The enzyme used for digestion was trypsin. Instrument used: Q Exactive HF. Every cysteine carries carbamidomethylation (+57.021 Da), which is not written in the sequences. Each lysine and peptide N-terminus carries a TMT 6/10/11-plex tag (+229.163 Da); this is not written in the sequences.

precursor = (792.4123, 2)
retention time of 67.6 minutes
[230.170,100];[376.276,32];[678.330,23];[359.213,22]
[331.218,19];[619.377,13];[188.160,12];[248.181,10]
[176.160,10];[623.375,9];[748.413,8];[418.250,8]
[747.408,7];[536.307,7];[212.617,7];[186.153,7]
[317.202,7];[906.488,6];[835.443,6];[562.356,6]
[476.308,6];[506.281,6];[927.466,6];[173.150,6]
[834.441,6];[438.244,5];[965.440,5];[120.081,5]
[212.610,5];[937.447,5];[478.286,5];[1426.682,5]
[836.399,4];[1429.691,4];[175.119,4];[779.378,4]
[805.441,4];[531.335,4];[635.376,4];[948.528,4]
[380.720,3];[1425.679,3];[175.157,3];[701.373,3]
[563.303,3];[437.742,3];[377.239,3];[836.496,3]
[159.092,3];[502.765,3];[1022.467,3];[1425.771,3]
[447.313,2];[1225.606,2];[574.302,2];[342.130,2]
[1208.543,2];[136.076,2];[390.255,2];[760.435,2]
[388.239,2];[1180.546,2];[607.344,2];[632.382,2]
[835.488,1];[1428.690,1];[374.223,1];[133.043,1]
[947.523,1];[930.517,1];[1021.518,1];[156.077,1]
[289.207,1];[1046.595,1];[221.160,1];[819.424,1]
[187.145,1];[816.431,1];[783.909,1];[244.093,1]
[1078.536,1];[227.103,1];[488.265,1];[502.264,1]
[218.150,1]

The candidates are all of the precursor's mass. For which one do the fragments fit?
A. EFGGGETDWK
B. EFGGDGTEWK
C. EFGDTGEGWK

C, which is EFGDTGEGWK. Counting the matched b and y ions gives 10 for A, 10 for B and 18 for C.

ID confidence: high
Fragment ions: 120.081 [immonium F]; 159.092 [immonium W]; 230.170 [whole tag]; 244.093 [int. GEG]; 331.218 [a1]; 359.213 [b1]; 376.276 [y1]; 478.286 [a2]; 506.281 [b2]; 562.356 [y2]; 563.303 [b3]; 619.377 [y3]; 678.330 [b4]; 748.413 [y4]; 779.378 [b5]; 805.441 [y5]; 836.399 [b6]; 906.488 [y6]; 937.447 [a7]; 965.440 [b7]; 1021.518 [y7]; 1022.467 [b8]; 1078.536 [y8]; 1180.546 [a9]; 1208.543 [b9]; 1225.606 [y9]
Looks chimeric with: STLTDSLVCK (2+), giving 418.250 [b2]; 531.335 [b3]; 536.307 [y2]; 632.382 [b4]; 635.376 [y3]; 747.408 [b5]; 834.441 [b6]; 835.488 [y5]; 947.523 [b7]; 1046.595 [b8]